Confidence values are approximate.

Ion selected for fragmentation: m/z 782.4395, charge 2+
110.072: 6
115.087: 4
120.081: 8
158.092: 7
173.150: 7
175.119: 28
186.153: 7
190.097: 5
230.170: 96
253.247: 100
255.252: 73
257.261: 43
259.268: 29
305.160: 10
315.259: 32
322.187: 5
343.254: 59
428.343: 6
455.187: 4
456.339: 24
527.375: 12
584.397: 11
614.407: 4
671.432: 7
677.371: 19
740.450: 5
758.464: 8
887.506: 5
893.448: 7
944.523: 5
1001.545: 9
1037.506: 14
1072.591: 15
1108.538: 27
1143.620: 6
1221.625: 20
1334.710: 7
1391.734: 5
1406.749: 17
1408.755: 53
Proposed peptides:
#1 [TMT6plex]-LIAGSSEGGAAVFR, firm
Modified residues: a TMT 6/10/11-plex tag on the N-terminus
Mass error: +1.6 ppm
Explained intensity: 55%
From protein: aspartate--tRNA ligase (KIW84_060721, A0A9D4W273)
Location: 260-273
Measured neutral mass: 1562.864 Da
Residues the ladder does not order: none
Labelled peaks:
* 120.081 = imm F
* 158.092 = y1-NH3+
* 175.119 = y1+
* 230.170 = tag ion
* 305.160 = y2-NH3+
* 315.259 = a1+
* 322.187 = y2+
* 343.254 = b1+
* 428.343 = a2+
* 456.339 = b2+
* 527.375 = b3+
* 584.397 = b4+
* 671.432 = b5+
* 677.371 = y7+
* 740.450 = b6-H2O+
* 758.464 = b6+
* 887.506 = b7+
* 893.448 = y9+
* 944.523 = b8+
* 1001.545 = b9+
* 1037.506 = y11+
* 1072.591 = b10+
* 1108.538 = y12+
* 1143.620 = b11+
* 1221.625 = y13+

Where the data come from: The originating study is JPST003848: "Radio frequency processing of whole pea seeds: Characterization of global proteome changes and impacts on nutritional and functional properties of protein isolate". Sample species: Lathyrus oleraceus subsp. oleraceus. Experimental condition: material: seed protein isolate. Enzyme used for proteolysis: trypsin. MS instrument: Q Exactive.